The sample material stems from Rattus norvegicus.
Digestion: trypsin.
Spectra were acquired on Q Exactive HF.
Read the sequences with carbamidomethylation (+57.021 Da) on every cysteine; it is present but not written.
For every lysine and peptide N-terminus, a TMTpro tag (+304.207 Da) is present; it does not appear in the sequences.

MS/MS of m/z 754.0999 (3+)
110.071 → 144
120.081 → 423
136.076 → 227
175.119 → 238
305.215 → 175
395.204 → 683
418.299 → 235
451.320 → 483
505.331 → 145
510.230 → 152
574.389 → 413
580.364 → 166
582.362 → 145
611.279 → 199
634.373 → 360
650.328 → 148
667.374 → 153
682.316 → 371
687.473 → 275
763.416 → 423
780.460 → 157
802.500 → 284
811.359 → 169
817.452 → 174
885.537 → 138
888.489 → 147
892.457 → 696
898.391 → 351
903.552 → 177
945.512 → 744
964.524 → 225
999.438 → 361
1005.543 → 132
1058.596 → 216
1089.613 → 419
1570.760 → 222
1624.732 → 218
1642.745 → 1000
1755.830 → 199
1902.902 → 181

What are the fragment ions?
| m/z | ion |
|---|---|
| 945.512 | y9 |
| 1089.613 | b8 |
| 574.389 | b3 |
| 802.500 | b5 |
| 687.473 | b4 |
| 175.119 | y1 |
| 1058.596 | y10 |
| 903.552 | b6 |
| 305.215 | intact tag |
| 817.452 | y7 |
| 888.489 | y8 |
| 885.537 | b6-H2O |

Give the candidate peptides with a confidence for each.
VAVIDTEGLLGATVNLSQR 99%